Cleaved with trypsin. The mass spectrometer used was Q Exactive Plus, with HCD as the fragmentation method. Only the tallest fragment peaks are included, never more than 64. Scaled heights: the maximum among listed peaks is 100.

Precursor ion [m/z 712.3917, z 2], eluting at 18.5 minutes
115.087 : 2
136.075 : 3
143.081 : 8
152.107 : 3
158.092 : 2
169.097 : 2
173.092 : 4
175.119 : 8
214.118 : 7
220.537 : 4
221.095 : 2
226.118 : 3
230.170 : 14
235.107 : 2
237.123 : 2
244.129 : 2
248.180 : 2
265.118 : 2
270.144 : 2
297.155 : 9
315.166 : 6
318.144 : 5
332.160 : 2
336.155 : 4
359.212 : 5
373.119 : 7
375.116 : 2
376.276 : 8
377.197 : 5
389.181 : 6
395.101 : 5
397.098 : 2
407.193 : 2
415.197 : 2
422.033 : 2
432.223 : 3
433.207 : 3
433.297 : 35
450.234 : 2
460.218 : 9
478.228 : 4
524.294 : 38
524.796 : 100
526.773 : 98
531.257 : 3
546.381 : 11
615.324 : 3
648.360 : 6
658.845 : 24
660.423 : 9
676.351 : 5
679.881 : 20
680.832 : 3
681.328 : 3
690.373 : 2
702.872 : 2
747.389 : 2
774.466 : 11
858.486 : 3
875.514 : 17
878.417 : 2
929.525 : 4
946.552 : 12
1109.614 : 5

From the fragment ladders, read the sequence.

Precursor (2+) at m/z 712.3917: neutral mass 1422.769 Da.

From the C-terminus, the y series, with water plus one proton (19.018) as its origin:
y1 376.276: +357.258 = K(+229.16)
y2 433.297: +57.021 = G
y3 546.381: +113.084 = L/I
y4 660.423: +114.042 = N
y5 774.466: +114.043 = N
y6 875.514: +101.048 = T
y7 946.552: +71.038 = A
y8 1109.614: +163.062 = Y
Subtract the last y ion from the whole peptide (MH+): 314.16 = a stretch of undetermined residues

Series: b; read from: N-terminus; start: a proton (1.007):
b2 143.081: +142.074 = a mass that would fit A + A
b3 214.118: +71.037 = A
b4 315.166: +101.048 = T
b5 478.228: +163.062 = Y

Putting the steps together: <142.074>ATYATNNLGK[+229.1629]. This is not a full sequence. I and L are not distinguished.

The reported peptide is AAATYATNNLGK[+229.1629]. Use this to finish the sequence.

142.074 Da is AA, whose residues add up to 142.074.
Whole peptide: calculated 1422.767 Da, measured 1422.769.

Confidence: 99%
What each peak is: a2 115.087 | imm. Y 136.075 | b2 143.081 | b3 214.118 | int AAT-H2O 226.118 | whole tag 230.170 | int AAT 244.129 | b4-H2O 297.155 | b4 315.166 | int ATY-H2O 318.144 | int ATY 336.155 | y1 376.276 | int AATY 407.193 | y2 433.297 | a5 450.234 | b5-H2O 460.218 | b5 478.228 | b6-H2O 531.257 | y3 546.381 | y4 660.423 | y5 774.466 | y6-NH3 858.486 | y6 875.514 | y7-NH3 929.525 | y7 946.552 | y8 1109.614